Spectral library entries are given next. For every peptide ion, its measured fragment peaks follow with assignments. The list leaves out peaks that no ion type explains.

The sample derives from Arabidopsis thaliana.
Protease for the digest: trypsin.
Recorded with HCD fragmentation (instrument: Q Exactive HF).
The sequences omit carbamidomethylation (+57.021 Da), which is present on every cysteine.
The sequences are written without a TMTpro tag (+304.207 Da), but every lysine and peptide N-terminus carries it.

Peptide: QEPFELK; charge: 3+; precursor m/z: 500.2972
102.056 22 imm(E); 120.081 16 imm(F);
217.133 16 internal-PF-CO; 245.129 7 internal-PF;
277.119 5 internal-FE; 305.214 18 intact tag;
374.172 5 internal-EPF; 405.278 6 a1;
433.273 48 b1; 451.320 65 y1;
534.321 16 a2; 562.316 100 b2;
564.404 28 y2; 659.369 5 b3;
675.437 5 y3-H2O; 693.447 11 y3;
778.442 7 a4; 806.437 8 b4;
935.479 4 b5
Est. probability: 99%